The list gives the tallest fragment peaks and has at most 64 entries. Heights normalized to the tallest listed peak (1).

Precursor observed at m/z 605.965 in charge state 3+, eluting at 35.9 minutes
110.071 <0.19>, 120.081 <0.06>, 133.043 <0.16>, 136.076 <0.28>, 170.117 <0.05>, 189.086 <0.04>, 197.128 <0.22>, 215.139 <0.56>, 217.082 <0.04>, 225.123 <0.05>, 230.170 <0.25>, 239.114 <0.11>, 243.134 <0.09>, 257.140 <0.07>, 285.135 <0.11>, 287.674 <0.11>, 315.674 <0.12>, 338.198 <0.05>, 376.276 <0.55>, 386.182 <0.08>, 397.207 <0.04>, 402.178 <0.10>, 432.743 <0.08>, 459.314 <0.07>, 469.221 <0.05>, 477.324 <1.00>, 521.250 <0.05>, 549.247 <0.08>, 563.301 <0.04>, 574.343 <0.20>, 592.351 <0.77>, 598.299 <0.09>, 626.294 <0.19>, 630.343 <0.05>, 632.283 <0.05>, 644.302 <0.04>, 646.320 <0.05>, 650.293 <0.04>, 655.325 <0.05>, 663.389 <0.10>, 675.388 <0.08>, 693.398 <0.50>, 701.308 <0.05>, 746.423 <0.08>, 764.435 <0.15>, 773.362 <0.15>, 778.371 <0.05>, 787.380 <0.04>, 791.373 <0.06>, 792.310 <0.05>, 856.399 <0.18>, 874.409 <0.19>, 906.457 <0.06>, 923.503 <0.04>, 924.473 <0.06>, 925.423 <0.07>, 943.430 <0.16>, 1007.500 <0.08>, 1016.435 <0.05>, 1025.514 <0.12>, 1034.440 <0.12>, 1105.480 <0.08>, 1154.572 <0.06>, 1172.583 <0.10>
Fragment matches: 376.276: y1, 477.324: y2, 592.351: y3, 693.398: y4, 764.435: y5, 924.473: y6, 1025.514: y7, 1172.583: y8, 655.325: y9++, 787.380: y11++, 243.134: b2, 644.302: b5, 791.373: b6, 459.314: y2-H2O, 574.343: y3-H2O, 287.674: y3-H2O++, 675.388: y4-H2O, 338.198: y4-H2O++, 746.423: y5-H2O, 906.457: y6-H2O, 1007.500: y7-H2O, 1154.572: y8-H2O, 646.320: y9-H2O++, 778.371: y11-H2O++, 225.123: b2-H2O, 626.294: b5-H2O, 773.362: b6-H2O, 874.409: b7-H2O, 1034.440: b8-H2O, 1105.480: b9-H2O, 215.139: a2, 189.086: int(TD-CO), 217.082: int(TD), 239.114: int(TH), 257.140: int(HF-CO), 285.135: int(HF), 386.182: int(THF), 402.178: int(YTH), 549.247: int(YTHF), 110.071: imm H, 120.081: imm F, 133.043: imm C(cam), 136.076: imm Y, 230.170: whole tag
Sequences that fit: {"EIYTHFTC[+57.0215]ATDTK[+229.1629]": 0.99}
Modifications: carbamidomethylation on C8 and a TMT 6/10/11-plex tag on K13 | Theoretical neutral mass: 1814.8712 Da | Backbone bonds with an ion: 10 of 12 | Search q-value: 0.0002 | Neutral mass: 1814.873 Da | Residues the ladder does not order: E1-I2, Y3-T4

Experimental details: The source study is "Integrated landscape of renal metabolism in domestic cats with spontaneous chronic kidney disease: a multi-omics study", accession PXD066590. The sample originates from Felis catus. Sample details: material: kidney medulla. Protein digestion was performed with trypsin. Data acquired on Orbitrap Fusion Lumos.